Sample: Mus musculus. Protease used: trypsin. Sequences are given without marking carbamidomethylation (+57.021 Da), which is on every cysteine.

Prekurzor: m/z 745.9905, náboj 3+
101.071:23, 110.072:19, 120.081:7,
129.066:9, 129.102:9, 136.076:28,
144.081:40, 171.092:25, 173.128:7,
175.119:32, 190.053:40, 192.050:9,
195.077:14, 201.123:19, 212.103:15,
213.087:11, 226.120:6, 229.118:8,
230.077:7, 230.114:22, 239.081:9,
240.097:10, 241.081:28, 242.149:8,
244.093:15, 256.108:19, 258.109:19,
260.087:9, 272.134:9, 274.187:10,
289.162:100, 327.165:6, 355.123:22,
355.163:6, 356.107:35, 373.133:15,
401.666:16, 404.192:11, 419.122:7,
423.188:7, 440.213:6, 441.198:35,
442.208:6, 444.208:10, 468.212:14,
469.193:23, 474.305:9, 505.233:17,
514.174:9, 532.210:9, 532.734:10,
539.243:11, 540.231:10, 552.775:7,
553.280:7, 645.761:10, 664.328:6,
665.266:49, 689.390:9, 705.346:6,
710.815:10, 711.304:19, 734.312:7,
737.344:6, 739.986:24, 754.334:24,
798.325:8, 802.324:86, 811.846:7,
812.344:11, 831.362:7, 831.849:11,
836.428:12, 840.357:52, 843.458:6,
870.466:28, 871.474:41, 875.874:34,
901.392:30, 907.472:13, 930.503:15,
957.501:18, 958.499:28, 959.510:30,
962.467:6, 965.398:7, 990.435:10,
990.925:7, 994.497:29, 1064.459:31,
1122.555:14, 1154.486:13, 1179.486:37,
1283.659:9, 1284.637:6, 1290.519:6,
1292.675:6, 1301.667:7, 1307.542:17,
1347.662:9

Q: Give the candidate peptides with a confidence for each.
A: QEDLAGDSLQDYVHCTDNR (0.99)

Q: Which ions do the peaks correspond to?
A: y2 (289.162); y6 (802.324); y14^2 (840.357); y5 (665.266); y9 (1179.486); b3-NH3 (356.107); y15^2 (875.874); y1 (175.119); y8 (1064.459); y7 (901.392); imm. Y (136.076); b2-NH3 (241.081); y12^2 (754.334); precursor-H2O^3 (739.986); b4-NH3 (469.193); a1 (101.071); b3-H2O (355.123); a2 (230.114); int SL (201.123); imm. H (110.072); b2 (258.109); y10 (1307.542); y4 (505.233); y6^2 (401.666); b3 (373.133); int QD (244.093); b4-H2O (468.212); b11-H2O (1154.486); y14-NH3^2 (831.849); y3 (404.192); b5-H2O (539.243); y13^2 iso1 (812.344); y10-NH3^2 (645.761); b2-H2O (240.097); y11^2 (710.815); int DSLQ (444.208); y8^2 (532.734); b5-NH3 (540.231); int AG (129.066); int GDS (260.087); y2-NH3 (272.134); int HCTD (514.174); int LQ (242.149); b8-H2O (798.325); int DL (229.118); y13^2 (811.846); int DN (230.077); int SL-CO (173.128); b17-H2O^2 (965.398); y14-H2O^2 (831.362); y10-NH3 (1290.519)

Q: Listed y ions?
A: y1, y2, y3, y4, y5, y6, y7, y8, y9, y10, y11, y12, y13, y14 and y15.

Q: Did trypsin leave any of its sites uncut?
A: Zero missed sites.

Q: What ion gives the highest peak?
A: m/z 289.162, ion y2, the last 2 residues (NR), charge 1+.